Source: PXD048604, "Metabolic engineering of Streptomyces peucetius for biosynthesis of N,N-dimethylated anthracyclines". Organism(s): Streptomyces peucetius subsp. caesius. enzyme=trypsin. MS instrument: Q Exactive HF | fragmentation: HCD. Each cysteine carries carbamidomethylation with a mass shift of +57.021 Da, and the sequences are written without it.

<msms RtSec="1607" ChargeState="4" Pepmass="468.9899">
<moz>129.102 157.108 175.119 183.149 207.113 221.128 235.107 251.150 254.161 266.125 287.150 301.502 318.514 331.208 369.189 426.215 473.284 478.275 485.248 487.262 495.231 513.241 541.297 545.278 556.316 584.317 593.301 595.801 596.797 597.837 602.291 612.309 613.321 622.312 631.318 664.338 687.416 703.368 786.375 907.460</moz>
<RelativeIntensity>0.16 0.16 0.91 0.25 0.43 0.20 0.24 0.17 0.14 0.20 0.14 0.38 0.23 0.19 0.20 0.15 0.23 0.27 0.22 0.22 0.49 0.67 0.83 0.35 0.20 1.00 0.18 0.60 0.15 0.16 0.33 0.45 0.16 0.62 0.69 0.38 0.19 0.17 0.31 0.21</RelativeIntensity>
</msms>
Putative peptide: RPDGSVATFRPEANAER
Certainty: 99%
Lower-ranked matches: none close
Calculated monoisotopic mass: 1871.9238 Da | Error: +3.6 ppm | Share of listed intensity explained: 53% | Cleavages seen: 9 of 16 | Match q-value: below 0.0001 | Source protein: branched-chain-amino-acid transaminase (OGH68_26125, A0ABY6IF85) | Species: Streptomyces peucetius | Observed mass: 1871.930 Da | Order taken from the database: R1-P2, F9-R10, P11-E16
Peak identities: y1-H2O 157.108, y1 175.119, b2 254.161, b3 369.189, b4 426.215, a5 485.248, b5-H2O 495.231, b5 513.241, y9(2+) 545.278, a6 584.317, y10(2+) 595.801, b6 612.309, y11-H2O(2+) 622.312, y11(2+) 631.318, y7 786.375